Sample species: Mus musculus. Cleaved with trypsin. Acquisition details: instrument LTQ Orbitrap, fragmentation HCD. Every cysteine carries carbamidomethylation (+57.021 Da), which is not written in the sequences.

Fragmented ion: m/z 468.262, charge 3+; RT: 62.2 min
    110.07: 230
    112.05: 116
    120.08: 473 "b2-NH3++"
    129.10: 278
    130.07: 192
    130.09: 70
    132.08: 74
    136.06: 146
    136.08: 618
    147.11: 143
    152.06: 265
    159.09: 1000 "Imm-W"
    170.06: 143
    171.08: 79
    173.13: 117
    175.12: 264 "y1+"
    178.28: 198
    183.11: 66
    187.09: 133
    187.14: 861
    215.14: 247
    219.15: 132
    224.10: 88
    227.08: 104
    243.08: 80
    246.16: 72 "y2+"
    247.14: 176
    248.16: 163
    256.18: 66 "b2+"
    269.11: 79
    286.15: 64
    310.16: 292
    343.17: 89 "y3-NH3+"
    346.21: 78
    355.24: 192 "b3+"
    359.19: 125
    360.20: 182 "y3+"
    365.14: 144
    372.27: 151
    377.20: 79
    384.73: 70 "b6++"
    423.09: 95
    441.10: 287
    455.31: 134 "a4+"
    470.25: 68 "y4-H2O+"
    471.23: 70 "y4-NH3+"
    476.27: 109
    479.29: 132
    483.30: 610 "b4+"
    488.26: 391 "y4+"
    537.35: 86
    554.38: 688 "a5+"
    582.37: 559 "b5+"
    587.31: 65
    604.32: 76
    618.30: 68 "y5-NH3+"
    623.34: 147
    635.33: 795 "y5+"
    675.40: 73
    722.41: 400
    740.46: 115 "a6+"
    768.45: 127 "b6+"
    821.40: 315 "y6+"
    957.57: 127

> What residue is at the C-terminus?
Arginine (R)

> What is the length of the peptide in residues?
Length: 11 residues.

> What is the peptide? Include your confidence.
RVVQVWFQNAR (near certain)

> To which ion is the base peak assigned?
It is Imm-W at m/z 159.09: the immonium ion of tryptophan.